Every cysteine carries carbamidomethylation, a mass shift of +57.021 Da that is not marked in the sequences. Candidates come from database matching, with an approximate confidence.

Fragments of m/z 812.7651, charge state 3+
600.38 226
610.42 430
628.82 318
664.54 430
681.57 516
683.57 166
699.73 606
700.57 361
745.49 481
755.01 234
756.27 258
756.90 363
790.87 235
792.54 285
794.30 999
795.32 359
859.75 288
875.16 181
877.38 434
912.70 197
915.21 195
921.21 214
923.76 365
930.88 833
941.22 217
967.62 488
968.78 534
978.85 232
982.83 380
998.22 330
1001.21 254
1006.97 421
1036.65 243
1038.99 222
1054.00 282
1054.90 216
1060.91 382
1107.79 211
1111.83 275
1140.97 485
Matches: unknown
Measured neutral mass: 2435.273 Da

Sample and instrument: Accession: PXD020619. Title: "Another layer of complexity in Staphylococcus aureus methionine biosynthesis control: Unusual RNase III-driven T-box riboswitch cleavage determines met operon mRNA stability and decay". The sample was taken from Staphylococcus aureus subsp. aureus str. Newman. Experimental condition: strain: Newman; material: cells; medium: chemically defined medium without methionine; treatment: methionine addition after methionine deprivation; dose: 10 mM methionine. Protein digestion was performed with trypsin. Fragment masses are of low resolution, good to about 0.5 m/z.